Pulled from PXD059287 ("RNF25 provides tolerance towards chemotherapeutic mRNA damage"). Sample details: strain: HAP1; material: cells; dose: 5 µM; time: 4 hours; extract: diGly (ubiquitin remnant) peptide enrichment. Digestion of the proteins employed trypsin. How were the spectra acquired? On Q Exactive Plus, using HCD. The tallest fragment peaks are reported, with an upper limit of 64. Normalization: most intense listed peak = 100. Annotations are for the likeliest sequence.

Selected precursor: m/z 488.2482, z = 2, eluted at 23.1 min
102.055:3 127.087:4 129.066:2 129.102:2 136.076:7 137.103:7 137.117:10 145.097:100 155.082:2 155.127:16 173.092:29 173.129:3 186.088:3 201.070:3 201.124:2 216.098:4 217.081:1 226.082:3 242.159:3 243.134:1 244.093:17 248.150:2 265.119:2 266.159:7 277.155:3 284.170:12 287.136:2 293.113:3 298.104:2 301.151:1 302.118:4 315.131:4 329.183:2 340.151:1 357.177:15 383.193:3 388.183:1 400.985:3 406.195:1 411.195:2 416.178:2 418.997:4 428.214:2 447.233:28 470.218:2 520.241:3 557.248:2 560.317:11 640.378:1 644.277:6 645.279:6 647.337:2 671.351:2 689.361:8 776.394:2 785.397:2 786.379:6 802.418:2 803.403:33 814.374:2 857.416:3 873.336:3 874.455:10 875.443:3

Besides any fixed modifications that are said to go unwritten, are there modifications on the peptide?
Yes (a heavy SILAC label on K8).

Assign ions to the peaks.
ion	m/z
y1 +K[+8.0142]	155.127
y2 +E	284.170
y3 +Y	447.233
y4 +I	560.317
y5 +E	689.361
y6 +N	803.403
b2 +TA	173.092
b3 +N	287.136
b4 +E	416.178
y1-H2O	137.117
y2-H2O	266.159
y5-H2O	671.351
y6-H2O	785.397
y6-NH3	786.379
y7-NH3	857.416
b2-H2O	155.082
a2	145.097
a4	388.183
int(AN)	186.088
int(NE-CO)	216.098
int(NE-H2O)	226.082
int(EI)	243.134
int(NE)	244.093
int(YE-CO)	265.119
int(IY)	277.155
int(YE)	293.113
int(ANE)	315.131
int(NEI)	357.177
int(EIY)	406.195
int(ANEI)	428.214
int(NEIY)	520.241
imm. E	102.055
imm. Y	136.076

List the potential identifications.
{"TANEIYEK[+8.0142]": 0.99}